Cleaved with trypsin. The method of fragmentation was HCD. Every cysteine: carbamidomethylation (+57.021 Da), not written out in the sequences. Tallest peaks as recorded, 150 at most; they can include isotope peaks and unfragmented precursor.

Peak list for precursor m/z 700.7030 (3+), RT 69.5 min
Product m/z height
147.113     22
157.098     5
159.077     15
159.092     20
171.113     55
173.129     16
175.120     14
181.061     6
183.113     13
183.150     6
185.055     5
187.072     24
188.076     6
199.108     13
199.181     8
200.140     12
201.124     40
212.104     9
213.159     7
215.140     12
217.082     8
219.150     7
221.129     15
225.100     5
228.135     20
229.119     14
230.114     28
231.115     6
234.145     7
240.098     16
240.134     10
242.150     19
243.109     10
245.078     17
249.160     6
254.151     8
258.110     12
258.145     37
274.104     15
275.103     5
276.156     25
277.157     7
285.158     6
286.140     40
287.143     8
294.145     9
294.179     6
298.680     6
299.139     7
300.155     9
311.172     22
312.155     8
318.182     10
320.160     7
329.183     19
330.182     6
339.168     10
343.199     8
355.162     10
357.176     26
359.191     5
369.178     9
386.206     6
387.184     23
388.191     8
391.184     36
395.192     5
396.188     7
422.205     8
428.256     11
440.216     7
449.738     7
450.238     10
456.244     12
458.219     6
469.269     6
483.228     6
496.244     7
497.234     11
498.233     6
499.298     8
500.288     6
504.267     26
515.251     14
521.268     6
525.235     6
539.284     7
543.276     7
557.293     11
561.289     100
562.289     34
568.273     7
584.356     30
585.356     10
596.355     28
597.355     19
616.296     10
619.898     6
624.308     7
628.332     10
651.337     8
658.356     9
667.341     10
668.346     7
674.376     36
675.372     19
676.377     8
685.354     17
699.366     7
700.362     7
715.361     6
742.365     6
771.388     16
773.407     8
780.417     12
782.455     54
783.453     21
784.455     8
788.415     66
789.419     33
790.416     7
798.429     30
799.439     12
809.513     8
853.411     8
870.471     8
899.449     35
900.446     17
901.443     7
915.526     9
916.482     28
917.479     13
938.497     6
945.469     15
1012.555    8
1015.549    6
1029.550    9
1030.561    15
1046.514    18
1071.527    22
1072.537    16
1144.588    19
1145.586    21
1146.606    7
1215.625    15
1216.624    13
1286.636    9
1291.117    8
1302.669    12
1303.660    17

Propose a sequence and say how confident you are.
#1 AVGEVTQLSADLQNLGLDEK	99%

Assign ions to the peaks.
y1 at 147.11, int(VG) at 157.10, int(SA) at 159.08, b2 at 171.11, int(VT-CO) at 173.13, int(VT-H2O) at 183.11, int(GE) at 187.07, int(GE) 13C at 188.08, a3 at 200.14, int(VT) at 201.12, int(TQ-H2O) at 212.10, int(DE-CO) at 217.08, b3 at 228.14, int(EV) at 229.12, int(TQ) at 230.11, int(TQ) 13C at 231.12, int(QL) at 242.15, int(QN) at 243.11, int(DE) at 245.08, y2-H2O at 258.15, int(SAD) at 274.10, y2 at 276.16, y2 13C at 277.16, int(NLG) at 285.16, int(VGE) at 286.14, int(VGE) 13C at 287.14, int(ADL) at 300.16, a4 at 329.18, b4-H2O at 339.17, int(TQL) at 343.20, b4 at 357.18, y3 at 391.18, y8-H2O^2 at 449.74, b5 at 456.24, y4 at 504.27, b6-H2O at 539.28, y5-H2O at 543.28, b6 at 557.29, y5 at 561.29, y5 13C at 562.29, b7-H2O at 667.34, b7-H2O 13C at 668.35, y6 at 674.38, b7 at 685.35, y7-NH3 at 771.39, b8-H2O at 780.42, y7 at 788.42, y7 13C at 789.42, y7 13C2 at 790.42, b8 at 798.43, b8 13C at 799.44, y8-NH3 at 899.45, y8-NH3 13C at 900.45, y8-NH3 13C2 at 901.44, y8 at 916.48, y8 13C at 917.48, b10-H2O at 938.50, y9 at 1029.55, b11 at 1071.53, b11 13C at 1072.54, y10 at 1144.59, y10 13C at 1145.59, y11 at 1215.63, y11 13C at 1216.62, y12 at 1302.67